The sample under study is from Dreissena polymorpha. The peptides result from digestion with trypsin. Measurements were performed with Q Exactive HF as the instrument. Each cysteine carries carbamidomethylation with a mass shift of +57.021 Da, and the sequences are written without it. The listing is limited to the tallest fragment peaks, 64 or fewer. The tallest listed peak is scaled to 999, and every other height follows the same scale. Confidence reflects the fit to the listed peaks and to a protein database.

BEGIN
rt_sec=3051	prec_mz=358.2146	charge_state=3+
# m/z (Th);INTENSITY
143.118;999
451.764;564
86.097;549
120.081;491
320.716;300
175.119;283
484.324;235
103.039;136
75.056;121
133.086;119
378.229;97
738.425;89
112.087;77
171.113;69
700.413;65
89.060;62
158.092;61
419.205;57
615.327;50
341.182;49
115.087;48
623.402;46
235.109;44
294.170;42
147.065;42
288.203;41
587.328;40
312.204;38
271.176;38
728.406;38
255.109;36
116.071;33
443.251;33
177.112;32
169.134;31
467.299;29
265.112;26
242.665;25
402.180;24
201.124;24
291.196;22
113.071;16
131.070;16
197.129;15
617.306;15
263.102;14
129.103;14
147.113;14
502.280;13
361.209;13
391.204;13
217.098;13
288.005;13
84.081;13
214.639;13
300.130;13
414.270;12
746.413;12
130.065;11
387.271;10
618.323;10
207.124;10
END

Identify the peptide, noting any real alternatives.
GIFDRPVLR (99%)

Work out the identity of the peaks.
175.119 y1+ +R; 288.203 y2+ +L; 387.271 y3+ +V; 484.324 y4+ +P; 242.665 y4++; 320.716 y5++ +R; 378.229 y6++ +D; 451.764 y7++ +F; 171.113 b2+ +GI; 158.092 y1-NH3+; 271.176 y2-NH3+; 467.299 y4-NH3+; 623.402 y5-NH3+; 312.204 y5-NH3++; 738.425 y6-NH3+; 443.251 y7-NH3++; 143.118 a2+; 169.134 int(PV-CO); 197.129 int(PV); 235.109 int(FD-CO); 263.102 int(FD); 419.205 int(FDR); 86.097 L/I immonium; 112.087 R-NH3 immonium; 120.081 F immonium

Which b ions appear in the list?
b2.

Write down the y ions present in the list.
y1, y2, y3, y4, y5, y6 and y7.